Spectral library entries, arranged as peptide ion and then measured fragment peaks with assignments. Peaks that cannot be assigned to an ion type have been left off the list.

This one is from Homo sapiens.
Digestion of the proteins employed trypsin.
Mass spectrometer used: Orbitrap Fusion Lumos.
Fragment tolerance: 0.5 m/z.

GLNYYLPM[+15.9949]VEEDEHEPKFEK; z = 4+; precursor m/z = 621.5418
136.06 -> I=0.530 "imm Y";
143.10 -> I=1.000 "a2";
146.98 -> I=0.264 "y1";
171.06 -> I=0.285 "b2";
276.06 -> I=0.229 "y2";
284.97 -> I=0.223 "b3";
423.11 -> I=0.205 "y3";
448.17 -> I=0.106 "b4";
533.21 -> I=0.122 "y4-18";
594.13 -> I=0.113 "b5-17";
648.26 -> I=0.530 "y5";
649.33 -> I=0.240 "y5 M+1";
758.26 -> I=0.198 "y12^2+";
880.50 -> I=0.563 "y14^2+"
Posterior probability: 99%